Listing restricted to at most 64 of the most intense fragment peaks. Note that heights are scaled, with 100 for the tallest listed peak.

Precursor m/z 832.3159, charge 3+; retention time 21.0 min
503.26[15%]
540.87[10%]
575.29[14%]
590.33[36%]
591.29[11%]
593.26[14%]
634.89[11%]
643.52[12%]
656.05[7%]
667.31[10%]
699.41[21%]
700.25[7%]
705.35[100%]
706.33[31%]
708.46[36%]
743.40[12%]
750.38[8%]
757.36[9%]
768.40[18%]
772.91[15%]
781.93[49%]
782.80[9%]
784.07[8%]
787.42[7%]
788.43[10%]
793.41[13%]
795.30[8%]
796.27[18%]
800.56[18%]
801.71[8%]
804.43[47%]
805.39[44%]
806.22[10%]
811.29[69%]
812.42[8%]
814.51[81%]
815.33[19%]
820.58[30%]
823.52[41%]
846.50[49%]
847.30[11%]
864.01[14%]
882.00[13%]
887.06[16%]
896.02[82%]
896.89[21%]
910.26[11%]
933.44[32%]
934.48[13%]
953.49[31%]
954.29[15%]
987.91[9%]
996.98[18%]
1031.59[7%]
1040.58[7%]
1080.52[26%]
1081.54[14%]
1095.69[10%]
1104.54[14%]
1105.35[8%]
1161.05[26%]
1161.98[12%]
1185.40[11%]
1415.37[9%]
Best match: HDHEM(ox)EDC(cam)DTEM(ox)EVDSSQLR
Estimated probability: 0.99
Chemical formula: C95H147N29O44S3
Calculated mass: 2493.9319 Da
Bonds covered: 12 of 19
Order not fixed by the main ion series: H1-E6, C8-D9, T10-E11
Fragment annotation: 503.26 = y4, 590.33 = y5, 705.35 = y6, 804.43 = y7, 933.44 = y8, 1080.52 = y9, 540.87 = y9++, 656.05 = y11++, 793.41 = y13++, 795.30 = b6, 910.26 = b7, 1185.40 = b9, 593.26 = b9++, 1415.37 = b11, 708.46 = b11++, 781.93 = b12++, 846.50 = b13++, 896.02 = b14++, 953.49 = b15++, 996.98 = b16++, 1040.58 = b17++, 1104.54 = b18++, 1161.05 = b19++, 787.42 = y7-NH3, 634.89 = b10-H2O++, 699.41 = b11-H2O++, 772.91 = b12-H2O++, 987.91 = b16-H2O++, 1031.59 = b17-H2O++, 591.29 = y5 M+1, 706.33 = y6 M+1, 934.48 = y8 M+1, 1081.54 = y9 M+1

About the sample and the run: The sample: run type: standard; material: synthetic tryptic peptide pool. Peptides were fragmented with CID and the spectra were recorded on Orbitrap Fusion ETD. Low-resolution MS/MS; allow 0.5 m/z on fragment masses. Sample: chemically synthesised peptides.